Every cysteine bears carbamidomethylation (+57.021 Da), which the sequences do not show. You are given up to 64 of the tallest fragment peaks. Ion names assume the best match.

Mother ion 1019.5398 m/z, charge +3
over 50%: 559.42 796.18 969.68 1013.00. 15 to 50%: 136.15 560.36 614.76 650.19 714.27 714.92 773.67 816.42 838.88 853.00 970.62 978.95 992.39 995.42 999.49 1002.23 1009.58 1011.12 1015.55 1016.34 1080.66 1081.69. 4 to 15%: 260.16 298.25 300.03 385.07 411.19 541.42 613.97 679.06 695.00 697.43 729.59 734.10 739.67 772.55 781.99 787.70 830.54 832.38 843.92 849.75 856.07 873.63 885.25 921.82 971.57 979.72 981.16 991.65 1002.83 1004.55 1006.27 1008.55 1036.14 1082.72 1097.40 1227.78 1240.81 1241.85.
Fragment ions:
136.15	Imm-Y
260.16	y2
559.42	y5
560.36	y5 iso1
650.19	b12²⁺
714.27	b13²⁺
734.10	y14²⁺
796.18	b14²⁺
969.68	y9
970.62	y9 iso1
1080.66	b10
1081.69	b10 iso1
1227.78	b11
1240.81	y12
1241.85	y12 iso1
Peptide call: AMAIIHDEAQFAEYLLGTLPSLIPSDIK
How sure: very likely, 90%
Lower-ranked matches: -
Molecular formula: C140H222N32O42S; Monoisotopic mass: 3055.5940 Da; Explained intensity: 40%; Bonds covered: 9 of 27; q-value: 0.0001

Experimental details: The biological material was derived from Methylorubrum extorquens PA1. Sample details: strain: PA1; material: bacterial cells. The protease here was trypsin. Peptides were fragmented with HCD and the spectra were recorded on Orbitrap Fusion. Fragments were measured at unit resolution, so match them within 0.5 m/z.